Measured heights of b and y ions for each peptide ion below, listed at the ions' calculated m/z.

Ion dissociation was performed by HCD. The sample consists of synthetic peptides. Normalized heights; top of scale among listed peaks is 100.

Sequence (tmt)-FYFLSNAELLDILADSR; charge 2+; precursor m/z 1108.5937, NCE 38
(175.119 12) y1,
(262.151 100) y2,
(377.178 5) y3,
(377.239 44) b1,
(448.215 4) y4,
(540.302 41) b2,
(561.299 6) y5,
(674.383 48) y6,
(687.370 38) b3,
(789.410 6) y7,
(800.454 23) b4,
(887.486 12) b5,
(902.494 4) y8,
(1001.529 12) b6,
(1015.578 8) y9,
(1072.567 9) b7,
(1144.621 4) y10,
(1201.609 18) b8,
(1215.658 6) y11,
(1314.693 6) b9,
(1329.701 5) y12,
(1416.733 14) y13,
(1427.777 2) b10,
(1529.817 7) y14,
(1542.804 8) b11,
(1676.885 6) y15,
(1839.949 5) y16

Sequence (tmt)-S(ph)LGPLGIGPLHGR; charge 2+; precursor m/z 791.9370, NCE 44
(175.119 100) y1,
(232.140 45) y2,
(397.169 45) b1,
(579.336 36) y5,
(636.358 72) y6,
(749.442 12) y7,
(806.463 52) y8,
(919.547 10) y9,
(1016.600 31) y10,
(1073.621 57) y11

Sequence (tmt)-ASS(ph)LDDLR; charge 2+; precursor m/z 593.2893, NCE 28
(175.119 15) y1,
(288.203 100) y2,
(301.207 5) b1,
(388.239 2) b2,
(403.230 11) y3,
(518.257 1) y4,
(631.341 4) y5,
(898.376 14) b6,
(1011.460 1) b7

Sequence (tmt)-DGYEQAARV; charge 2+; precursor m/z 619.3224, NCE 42
(118.086 3) y1,
(274.187 10) y2,
(345.197 47) b1,
(402.219 30) b2,
(416.262 12) y4,
(544.320 32) y5,
(560.783 19) b8++,
(565.282 89) b3,
(673.363 8) y6,
(694.325 100) b4,
(822.383 68) b5,
(836.426 5) y7,
(893.448 100) y8,
(964.457 18) b7

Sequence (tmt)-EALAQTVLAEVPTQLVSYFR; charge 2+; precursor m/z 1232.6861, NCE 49
(175.119 17) y1,
(322.187 5) y2,
(359.213 100) b1,
(430.250 94) b2,
(485.251 4) y3,
(543.334 61) b3,
(572.283 4) y4,
(614.371 38) b4,
(671.351 3) y5,
(742.430 26) b5,
(784.435 2) y6,
(843.477 18) b6,
(912.494 2) y7,
(942.546 6) b7,
(1055.630 4) b8,
(1110.594 5) y9,
(1126.667 1) b9,
(1209.663 3) y10,
(1255.710 1) b10,
(1338.705 1) y11,
(1409.742 1) y12

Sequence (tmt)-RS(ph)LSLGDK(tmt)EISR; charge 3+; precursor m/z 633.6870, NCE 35
(175.119 50) y1,
(193.639 2) b1++,
(262.151 8) y2,
(277.138 3) b2++,
(375.235 24) y3,
(377.197 2) b4++,
(386.271 29) b1,
(431.271 100) y5++,
(488.785 3) y6++,
(504.278 5) y4,
(517.296 13) y7++,
(519.763 3) b7++,
(573.838 10) y8++,
(617.354 17) y9++,
(673.896 26) y10++,
(762.913 5) b9++,
(861.536 8) y5,
(862.971 6) b11++,
(1033.584 3) y7,
(1038.518 5) b7

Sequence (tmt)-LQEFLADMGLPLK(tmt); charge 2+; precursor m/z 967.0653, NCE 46
(343.254 83) b1,
(376.276 74) y1,
(471.313 73) b2,
(489.360 15) y2,
(586.413 64) y3,
(600.355 100) b3,
(699.497 5) y4,
(747.424 53) b4,
(756.518 3) y5,
(860.508 21) b5,
(887.559 3) y6,
(931.545 9) b6,
(1046.572 35) b7,
(1177.612 3) b8,
(1234.634 5) b9

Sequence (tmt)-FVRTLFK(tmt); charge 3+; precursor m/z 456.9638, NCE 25
(262.176 9) y2++,
(316.708 60) b3++,
(318.718 7) y3++,
(367.232 12) b4++,
(376.276 67) y1,
(476.307 19) b2,
(496.826 12) y6++,
(497.308 21) b6++,
(523.344 100) y2,
(636.428 28) y3,
(737.476 32) y4

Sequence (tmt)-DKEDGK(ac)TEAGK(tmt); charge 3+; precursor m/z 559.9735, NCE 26
(367.716 19) y5++,
(376.276 52) y1,
(433.297 93) y2,
(472.748 25) b6++,
(504.334 100) y3,
(523.272 30) b7++,
(587.793 17) b8++,
(602.335 9) b3,
(623.312 16) b9++,
(633.377 59) y4,
(717.362 13) b4,
(734.425 53) y5,
(944.489 26) b6